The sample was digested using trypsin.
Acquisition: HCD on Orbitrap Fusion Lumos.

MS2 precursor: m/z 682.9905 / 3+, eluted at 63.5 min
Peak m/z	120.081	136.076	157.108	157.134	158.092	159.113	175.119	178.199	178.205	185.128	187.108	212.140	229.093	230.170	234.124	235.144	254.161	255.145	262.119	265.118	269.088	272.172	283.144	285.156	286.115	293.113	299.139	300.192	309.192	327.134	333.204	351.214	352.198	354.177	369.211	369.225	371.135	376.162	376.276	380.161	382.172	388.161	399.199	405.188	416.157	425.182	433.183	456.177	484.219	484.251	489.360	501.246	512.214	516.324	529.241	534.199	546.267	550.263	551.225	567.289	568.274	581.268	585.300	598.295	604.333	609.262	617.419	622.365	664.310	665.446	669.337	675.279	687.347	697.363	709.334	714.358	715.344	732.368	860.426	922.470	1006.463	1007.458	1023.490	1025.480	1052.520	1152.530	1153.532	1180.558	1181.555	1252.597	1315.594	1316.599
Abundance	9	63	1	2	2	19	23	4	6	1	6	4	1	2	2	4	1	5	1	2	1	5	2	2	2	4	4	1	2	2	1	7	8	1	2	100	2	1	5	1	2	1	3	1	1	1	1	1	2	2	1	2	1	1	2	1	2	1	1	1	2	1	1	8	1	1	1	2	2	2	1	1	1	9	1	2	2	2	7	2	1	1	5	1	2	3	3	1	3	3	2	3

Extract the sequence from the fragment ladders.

Precursor m/z = 682.9905, charge = 3+, neutral mass = 2045.950 Da.

We read the y series from the C-terminus, starting from water plus a proton (19.018):
y1 175.119: +156.101 = R
y2 272.172: +97.053 = P
y3 369.225: +97.053 = P
y4 484.251: +115.026 = D
y5 598.295: +114.044 = N
y6 697.363: +99.068 = V
y7 860.426: +163.063 = Y
y8 1023.490: +163.064 = Y
y9 1152.530: +129.040 = E
y10 1315.594: +163.064 = Y
From the last y ion to the whole peptide (MH+): 731.36 = an unresolved gap

b series, read from the N-terminus, starting from a proton (1.007):
b2 187.108: +186.101 = a mass that would fit S + V
b3 300.192: +113.084 = L/I
b ion 585.300: +285.108 = an unresolved gap
b ion 732.368: +147.068 = F

Combined: <gap 186.101>L<gap 285.108>FYEYYVNDPPR. These steps give only the mass of each gap. I and L are not distinguished.

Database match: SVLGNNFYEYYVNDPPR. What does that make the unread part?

- SV: calculated 186.100, observed 186.101
- GNN: calculated 285.107, observed 285.108
Peptide mass: 2045.948 Da (calculated).

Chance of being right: 0.99
Marked peaks:
369.23  y(3)
136.08  immonium Y
175.12  y(1)
159.11  a(2)
120.08  immonium F
697.36  y(6)
352.20  y(3)-NH3
598.30  y(5)
351.21  y(3)-H2O
860.43  y(7)
187.11  b(2)
255.15  y(2)-NH3
272.17  y(2)
1023.49  y(8)
299.14  internal YY-CO
293.11  internal YE
1153.53  y(9) 13C
1152.53  y(9)
399.20  internal LGNN
568.27  b(6)-NH3
265.12  internal YE-CO
732.37  b(7)
158.09  y(1)-NH3
285.16  internal LGN
484.25  y(4)
715.34  b(7)-NH3
327.13  internal YY
234.12  internal NF-CO
714.36  b(7)-H2O
286.12  internal GNN
1315.59  y(10)
433.18  internal GNNF
1007.46  b(9)-H2O 13C
585.30  b(6)
229.09  internal NN
262.12  internal NF
581.27  y(5)-NH3
376.16  internal NNF
1006.46  b(9)-H2O
456.18  internal YEY
157.11  y(1)-H2O
300.19  b(3)
425.18  internal NFY
567.29  b(6)-H2O
254.16  y(2)-H2O